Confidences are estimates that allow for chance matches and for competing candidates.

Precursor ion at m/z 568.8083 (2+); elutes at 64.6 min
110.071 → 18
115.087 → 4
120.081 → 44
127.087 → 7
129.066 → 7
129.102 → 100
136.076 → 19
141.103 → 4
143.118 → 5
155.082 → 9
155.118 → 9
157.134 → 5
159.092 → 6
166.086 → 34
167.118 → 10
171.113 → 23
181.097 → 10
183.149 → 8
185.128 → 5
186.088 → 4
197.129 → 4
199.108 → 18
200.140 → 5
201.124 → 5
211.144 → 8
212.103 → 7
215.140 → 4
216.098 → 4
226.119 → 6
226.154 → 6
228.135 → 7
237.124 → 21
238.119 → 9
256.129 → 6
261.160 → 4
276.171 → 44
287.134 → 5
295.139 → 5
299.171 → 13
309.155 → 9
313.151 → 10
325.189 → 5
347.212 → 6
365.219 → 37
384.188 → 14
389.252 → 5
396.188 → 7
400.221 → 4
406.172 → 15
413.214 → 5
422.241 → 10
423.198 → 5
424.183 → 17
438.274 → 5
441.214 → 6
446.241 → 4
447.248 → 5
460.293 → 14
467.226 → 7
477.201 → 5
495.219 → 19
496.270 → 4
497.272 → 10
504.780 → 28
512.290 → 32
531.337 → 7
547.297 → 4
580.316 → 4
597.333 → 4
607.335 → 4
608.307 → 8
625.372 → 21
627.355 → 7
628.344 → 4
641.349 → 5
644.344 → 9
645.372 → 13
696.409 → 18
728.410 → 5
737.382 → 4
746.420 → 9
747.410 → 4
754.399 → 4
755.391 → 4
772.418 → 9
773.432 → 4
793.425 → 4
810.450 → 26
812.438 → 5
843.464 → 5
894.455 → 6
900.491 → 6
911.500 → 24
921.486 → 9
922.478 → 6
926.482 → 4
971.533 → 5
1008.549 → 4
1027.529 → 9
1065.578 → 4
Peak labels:
ion	m/z
y1	166.086
y2	237.124
y3	365.219
y4	512.290
y5	625.372
y6	696.409
y7	810.450
y8	911.500
y9	1008.549
y9++	504.780
y10	1065.578
b2	129.066
b3	226.119
b5	441.214
b9	900.491
b10	971.533
y7-NH3	793.425
y8-H2O++	447.248
y9-NH3++	496.270
b4-H2O	309.155
b5-H2O	423.198
b5-NH3	424.183
b6-NH3	495.219
b7-NH3	608.307
a5	413.214
GPT-H2O internal	238.119
GPT internal	256.129
TNA internal	287.134
PTN-H2O internal	295.139
NAI internal	299.171
PTN internal	313.151
PTNA internal	384.188
IFK internal	389.252
TNAI internal	400.221
NAIF internal	446.241
AIFK internal	460.293
PTNAI internal	497.272
PTNAIF internal	644.344
Imm-F	120.081
ID: AGPTNAIFKAF
Est. probability: 0.99
Mods: none | Chemical formula: C54H81N13O14 | Calculated mass: 1135.6026 Da | Precursor error: -0.5 ppm | Share of listed intensity explained: 47% | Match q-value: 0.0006 | From protein: Poly(rC)-binding protein 2 (PCBP2, Q15366) | Position in protein: 62-72 | Taxon: Homo sapiens | Order taken from the database: none

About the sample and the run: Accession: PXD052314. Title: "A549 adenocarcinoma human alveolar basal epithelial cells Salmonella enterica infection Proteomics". The study covers Escherichia coli and Homo sapiens. Sample details: strain: A549; material: cells. The experiment did not involve protease digestion of the sample. Measured on Orbitrap Exploris 480 (HCD).